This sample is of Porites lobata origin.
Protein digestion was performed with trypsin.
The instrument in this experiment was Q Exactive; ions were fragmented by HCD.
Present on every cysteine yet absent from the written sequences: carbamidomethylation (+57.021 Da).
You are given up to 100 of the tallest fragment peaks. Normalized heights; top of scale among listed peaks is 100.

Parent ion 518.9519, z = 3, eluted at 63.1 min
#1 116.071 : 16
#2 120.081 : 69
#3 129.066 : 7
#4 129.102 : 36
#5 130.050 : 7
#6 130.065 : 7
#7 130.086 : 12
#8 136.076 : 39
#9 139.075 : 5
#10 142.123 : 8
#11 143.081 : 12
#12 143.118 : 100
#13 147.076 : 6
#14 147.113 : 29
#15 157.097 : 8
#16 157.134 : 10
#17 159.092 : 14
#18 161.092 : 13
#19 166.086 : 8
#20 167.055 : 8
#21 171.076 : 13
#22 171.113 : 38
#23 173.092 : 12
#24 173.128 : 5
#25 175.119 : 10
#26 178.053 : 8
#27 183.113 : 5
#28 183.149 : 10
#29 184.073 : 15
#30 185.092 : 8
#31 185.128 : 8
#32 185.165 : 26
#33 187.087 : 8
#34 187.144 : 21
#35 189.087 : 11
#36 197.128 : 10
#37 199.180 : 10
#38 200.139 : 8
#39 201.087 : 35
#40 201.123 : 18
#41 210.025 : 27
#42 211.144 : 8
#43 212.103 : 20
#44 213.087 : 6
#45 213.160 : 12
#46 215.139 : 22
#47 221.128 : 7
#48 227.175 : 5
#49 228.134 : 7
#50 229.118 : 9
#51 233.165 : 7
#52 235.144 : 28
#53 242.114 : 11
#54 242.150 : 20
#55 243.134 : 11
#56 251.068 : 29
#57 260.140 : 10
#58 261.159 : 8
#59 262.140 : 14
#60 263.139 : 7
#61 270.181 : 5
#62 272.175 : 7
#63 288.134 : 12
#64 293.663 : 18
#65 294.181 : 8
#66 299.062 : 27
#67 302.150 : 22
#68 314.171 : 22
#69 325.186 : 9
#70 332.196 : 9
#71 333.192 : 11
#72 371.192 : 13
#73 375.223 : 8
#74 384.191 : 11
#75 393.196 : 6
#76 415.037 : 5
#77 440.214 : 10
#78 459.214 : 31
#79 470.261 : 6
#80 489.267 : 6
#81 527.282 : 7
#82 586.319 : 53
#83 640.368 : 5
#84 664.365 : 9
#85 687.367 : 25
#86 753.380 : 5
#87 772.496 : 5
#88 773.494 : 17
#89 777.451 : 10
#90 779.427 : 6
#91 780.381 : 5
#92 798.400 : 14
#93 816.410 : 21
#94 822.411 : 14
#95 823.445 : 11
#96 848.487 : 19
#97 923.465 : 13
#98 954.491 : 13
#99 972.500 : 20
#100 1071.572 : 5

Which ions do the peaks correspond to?
| m/z | ion |
|---|---|
| 147.113 | y1 +K |
| 262.140 | y2 +D |
| 375.223 | y3 +I |
| 489.267 | y4 +N |
| 586.319 | y5 +P |
| 293.663 | y5++ |
| 687.367 | y6 +T |
| 816.410 | y7 +E |
| 972.500 | y9 +GV |
| 1071.572 | y10 +V |
| 171.113 | b2 +GI |
| 242.150 | b3 +A |
| 371.192 | b4 +E |
| 640.368 | b7 +IVG |
| 129.102 | y1-H2O |
| 130.086 | y1-NH3 |
| 798.400 | y7-H2O |
| 954.491 | y9-H2O |
| 527.282 | y10-H2O++ |
| 143.118 | a2 |
| 270.181 | internal IVG |
| 314.171 | internal IAE |
| 325.186 | internal PNI |
| 440.214 | internal PNID |

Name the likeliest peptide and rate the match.
GIAEIVGVETPNIDK
Confidence: confident, 99%
Other possibilities: none in contention

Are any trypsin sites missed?
No missed cleavages.

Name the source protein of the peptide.
Opine dehydrogenase domain-containing protein (PLOB_00047653, A0ABN8PTI7), residues 416 to 430 (not unique: other genes encoding it, 1).

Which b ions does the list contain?
b2, b3, b4 and b7.